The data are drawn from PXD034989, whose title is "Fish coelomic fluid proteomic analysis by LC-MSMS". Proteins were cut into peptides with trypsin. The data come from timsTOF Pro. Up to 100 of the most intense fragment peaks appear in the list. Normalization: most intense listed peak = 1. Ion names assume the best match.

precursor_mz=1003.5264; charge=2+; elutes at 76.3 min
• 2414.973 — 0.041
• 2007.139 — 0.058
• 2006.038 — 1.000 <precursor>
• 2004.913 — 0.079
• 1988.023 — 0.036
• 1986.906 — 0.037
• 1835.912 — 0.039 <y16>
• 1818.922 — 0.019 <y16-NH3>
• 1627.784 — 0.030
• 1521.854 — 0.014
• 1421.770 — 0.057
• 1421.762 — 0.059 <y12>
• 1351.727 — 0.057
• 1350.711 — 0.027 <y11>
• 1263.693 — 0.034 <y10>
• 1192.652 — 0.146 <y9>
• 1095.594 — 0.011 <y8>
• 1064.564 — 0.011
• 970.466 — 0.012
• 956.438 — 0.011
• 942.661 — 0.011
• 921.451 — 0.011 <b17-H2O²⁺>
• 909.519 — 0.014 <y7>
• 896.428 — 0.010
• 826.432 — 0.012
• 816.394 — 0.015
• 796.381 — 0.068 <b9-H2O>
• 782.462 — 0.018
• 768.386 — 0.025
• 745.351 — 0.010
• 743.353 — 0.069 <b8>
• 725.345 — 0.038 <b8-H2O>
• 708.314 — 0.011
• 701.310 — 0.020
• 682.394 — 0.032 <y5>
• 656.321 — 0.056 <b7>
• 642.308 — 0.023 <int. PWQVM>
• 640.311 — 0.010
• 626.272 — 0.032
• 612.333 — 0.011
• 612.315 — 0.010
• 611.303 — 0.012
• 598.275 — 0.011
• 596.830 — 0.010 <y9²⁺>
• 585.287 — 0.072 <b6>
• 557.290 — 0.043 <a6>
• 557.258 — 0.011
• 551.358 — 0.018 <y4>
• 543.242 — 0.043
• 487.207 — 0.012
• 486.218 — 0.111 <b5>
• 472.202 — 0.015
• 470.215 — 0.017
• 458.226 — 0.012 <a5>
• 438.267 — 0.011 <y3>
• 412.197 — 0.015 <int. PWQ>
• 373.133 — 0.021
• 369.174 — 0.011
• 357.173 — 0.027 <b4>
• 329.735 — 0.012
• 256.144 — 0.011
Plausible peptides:
- GIDAEVASAPWQVMLYKK (prob. 99%)
PTMs: none
Molecular formula: C92H144N22O26S
Calculated mass: 2005.0343 Da
Mass error: +2.0 ppm
Cleavages seen: 12 of 17